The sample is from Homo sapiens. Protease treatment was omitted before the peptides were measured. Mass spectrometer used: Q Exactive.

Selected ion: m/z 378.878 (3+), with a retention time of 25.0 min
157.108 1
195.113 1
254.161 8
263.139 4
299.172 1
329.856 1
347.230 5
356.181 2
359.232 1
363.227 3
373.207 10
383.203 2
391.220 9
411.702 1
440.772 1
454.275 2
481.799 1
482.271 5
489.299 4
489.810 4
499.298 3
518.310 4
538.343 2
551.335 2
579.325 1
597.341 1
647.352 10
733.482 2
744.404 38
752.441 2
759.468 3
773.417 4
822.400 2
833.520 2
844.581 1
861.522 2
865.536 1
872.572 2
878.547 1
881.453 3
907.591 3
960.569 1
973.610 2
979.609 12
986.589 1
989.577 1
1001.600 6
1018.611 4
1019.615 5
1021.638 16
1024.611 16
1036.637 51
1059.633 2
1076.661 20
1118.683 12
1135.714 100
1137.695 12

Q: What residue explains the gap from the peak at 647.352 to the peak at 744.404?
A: A gap of 97.052 fits proline (P), residue mass 97.053.

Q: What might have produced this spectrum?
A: RPHPERVPF, high, 99%

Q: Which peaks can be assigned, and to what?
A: 744.40 is y6; 647.35 is y5; 391.22 is b3; 254.16 is b2; 482.27 is PERV internal; 773.42 is b6; 263.14 is y2; 518.31 is y4; 363.23 is a3; 383.20 is PER internal; 579.33 is PERVP internal

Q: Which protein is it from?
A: 5'-AMP-activated protein kinase catalytic subunit alpha-1 (PRKAA1, Q13131), residues 369 to 377.